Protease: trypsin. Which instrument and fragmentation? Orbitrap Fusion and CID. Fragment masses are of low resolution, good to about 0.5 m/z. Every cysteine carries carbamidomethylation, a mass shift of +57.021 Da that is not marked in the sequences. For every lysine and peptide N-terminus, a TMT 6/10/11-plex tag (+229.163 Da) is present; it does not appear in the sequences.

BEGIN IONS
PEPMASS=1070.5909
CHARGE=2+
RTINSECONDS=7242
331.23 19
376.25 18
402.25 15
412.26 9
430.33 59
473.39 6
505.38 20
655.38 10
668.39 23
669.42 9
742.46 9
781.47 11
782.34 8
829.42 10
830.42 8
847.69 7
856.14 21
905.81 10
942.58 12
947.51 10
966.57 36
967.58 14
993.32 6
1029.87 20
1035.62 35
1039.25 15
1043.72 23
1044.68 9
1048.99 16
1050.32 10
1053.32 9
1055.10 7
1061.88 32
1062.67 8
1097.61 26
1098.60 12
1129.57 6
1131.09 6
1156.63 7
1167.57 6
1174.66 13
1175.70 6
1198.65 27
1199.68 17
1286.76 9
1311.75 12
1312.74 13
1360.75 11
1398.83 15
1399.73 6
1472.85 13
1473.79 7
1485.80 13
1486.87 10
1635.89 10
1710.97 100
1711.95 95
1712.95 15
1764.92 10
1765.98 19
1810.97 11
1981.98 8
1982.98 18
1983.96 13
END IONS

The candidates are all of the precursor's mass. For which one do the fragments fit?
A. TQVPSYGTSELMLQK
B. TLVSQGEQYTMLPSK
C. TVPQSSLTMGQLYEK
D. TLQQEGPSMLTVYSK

Answer: C
Matched b and y ions: 8 for A, 4 for B, 24 for C and 6 for D.

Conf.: confident, 99%
Peak annotations: 376.25 y1 | 505.38 y2 | 668.39 y3 | 781.47 y4 | 966.57 y6 | 1097.61 y7 | 1198.65 y8 | 1311.75 y9 | 1398.83 y10 | 1485.80 y11 | 1710.97 y13 | 856.14 y13 2+ | 905.81 y14 2+ | 331.23 b1 | 430.33 b2 | 655.38 b4 | 742.46 b5 | 829.42 b6 | 942.58 b7 | 1043.72 b8 | 1174.66 b9 | 1472.85 b12 | 1635.89 b13 | 1764.92 b14 | 412.26 b2-H2O | 1156.63 b9-H2O | 402.25 a2 | 1061.88 p-H2O 2+ | 669.42 y3 13C | 967.58 y6 13C | 1044.68 b8 13C | 1098.60 y7 13C | 1175.70 b9 13C | 1199.68 y8 13C | 1399.73 y10 13C | 1473.79 b12 13C | 1486.87 y11 13C | 1711.95 y13 13C